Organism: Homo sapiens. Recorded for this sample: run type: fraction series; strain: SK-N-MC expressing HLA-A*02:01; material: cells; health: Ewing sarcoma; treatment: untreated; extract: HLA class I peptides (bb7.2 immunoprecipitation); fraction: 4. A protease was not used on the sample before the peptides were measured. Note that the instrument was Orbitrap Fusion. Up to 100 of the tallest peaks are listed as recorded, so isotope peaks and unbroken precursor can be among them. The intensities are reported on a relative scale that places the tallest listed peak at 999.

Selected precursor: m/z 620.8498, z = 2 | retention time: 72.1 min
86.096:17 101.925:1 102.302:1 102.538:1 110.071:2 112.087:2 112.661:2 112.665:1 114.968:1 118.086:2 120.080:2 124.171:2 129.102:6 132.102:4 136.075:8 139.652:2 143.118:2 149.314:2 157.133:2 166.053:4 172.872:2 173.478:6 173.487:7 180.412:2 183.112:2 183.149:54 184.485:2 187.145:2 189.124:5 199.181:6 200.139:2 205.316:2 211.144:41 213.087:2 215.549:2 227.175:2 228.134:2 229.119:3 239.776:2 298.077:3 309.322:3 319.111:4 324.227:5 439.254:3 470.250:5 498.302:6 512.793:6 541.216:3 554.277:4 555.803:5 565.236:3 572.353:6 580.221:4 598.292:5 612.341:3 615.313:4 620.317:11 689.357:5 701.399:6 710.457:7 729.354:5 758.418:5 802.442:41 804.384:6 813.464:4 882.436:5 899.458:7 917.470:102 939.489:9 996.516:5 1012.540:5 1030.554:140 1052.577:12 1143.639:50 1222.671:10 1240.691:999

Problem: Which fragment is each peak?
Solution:
132.102: y1
189.124: y2
572.353: y5
701.399: y6
802.442: y7
917.470: y8
1030.554: y9
1143.639: y10
211.144: b2
324.227: b3
439.254: b4
939.489: b8
470.250: b8++
1052.577: b9
899.458: y8-H2O
1012.540: y9-H2O
183.149: a2
612.341: precursor-NH3++
1240.691: precursor
86.096: L/I immonium
112.087: R-NH3 immonium

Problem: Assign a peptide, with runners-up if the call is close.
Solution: PLIDTERNLGL (confidence 0.99)

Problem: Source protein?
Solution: Putative HERC2-like protein 3 (HERC2P3, Q9BVR0), residues 28 to 38; number of other genes with the same peptide: 1.

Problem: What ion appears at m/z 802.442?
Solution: m/z 802.442 = y7; the last 7 residues (TERNLGL), charge 1+.